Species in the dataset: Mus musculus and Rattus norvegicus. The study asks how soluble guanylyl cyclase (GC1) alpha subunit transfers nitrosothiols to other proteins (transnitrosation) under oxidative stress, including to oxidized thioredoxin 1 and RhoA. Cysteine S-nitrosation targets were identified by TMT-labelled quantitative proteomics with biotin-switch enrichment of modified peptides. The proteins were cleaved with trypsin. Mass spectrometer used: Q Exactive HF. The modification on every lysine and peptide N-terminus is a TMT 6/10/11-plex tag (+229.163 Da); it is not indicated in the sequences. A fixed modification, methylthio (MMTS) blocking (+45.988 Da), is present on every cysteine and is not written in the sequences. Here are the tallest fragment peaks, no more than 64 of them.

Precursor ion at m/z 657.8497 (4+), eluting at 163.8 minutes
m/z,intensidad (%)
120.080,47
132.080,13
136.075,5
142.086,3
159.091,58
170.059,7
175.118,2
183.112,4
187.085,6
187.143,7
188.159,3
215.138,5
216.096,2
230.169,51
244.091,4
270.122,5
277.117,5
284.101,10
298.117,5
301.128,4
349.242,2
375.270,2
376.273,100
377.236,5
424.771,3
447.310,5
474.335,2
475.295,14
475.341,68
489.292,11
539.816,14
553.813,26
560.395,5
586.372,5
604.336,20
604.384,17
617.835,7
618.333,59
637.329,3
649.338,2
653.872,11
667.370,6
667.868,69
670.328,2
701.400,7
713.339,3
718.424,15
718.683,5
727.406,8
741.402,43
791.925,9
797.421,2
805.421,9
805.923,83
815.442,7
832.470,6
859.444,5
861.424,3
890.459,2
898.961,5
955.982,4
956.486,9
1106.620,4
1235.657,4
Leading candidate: FKNEEEVFEWNNEVK - confident
Molecular formula: C112[13C]12H185N24[15N]3O35 | Theoretical neutral mass: 2627.3840 Da | Error: -5.4 ppm | Explained intensity: 77% | Bond coverage: 13 of 14 | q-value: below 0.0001 | Source protein: Alpha-aminoadipic semialdehyde dehydrogenase (Aldh7a1, Q64057) | Location: 438-452 | Organism: Rattus norvegicus | Measured neutral mass: 2627.370 Da | Residues the ladder does not order: K2-N3
Ions assigned:
- 120.080: immonium F
- 159.091: immonium W
- 216.096: int NE-CO
- 230.169: tag ion
- 244.091: int NE
- 277.117: int FE
- 301.128: int WN
- 349.242: a1
- 376.273: y1
- 377.236: b1
- 424.771: b3^2
- 475.341: y2
- 489.292: b4^2
- 553.813: b5^2
- 586.372: y3-H2O
- 604.384: y3
- 618.333: b6^2
- 667.868: b7^2
- 701.400: y4-NH3
- 718.424: y4
- 741.402: b8^2
- 805.923: b9^2
- 815.442: y5-NH3
- 832.470: y5
- 898.961: b10^2
- 955.982: b11^2
- 956.486: b11^2 13C
- 1106.620: b5
- 1235.657: b6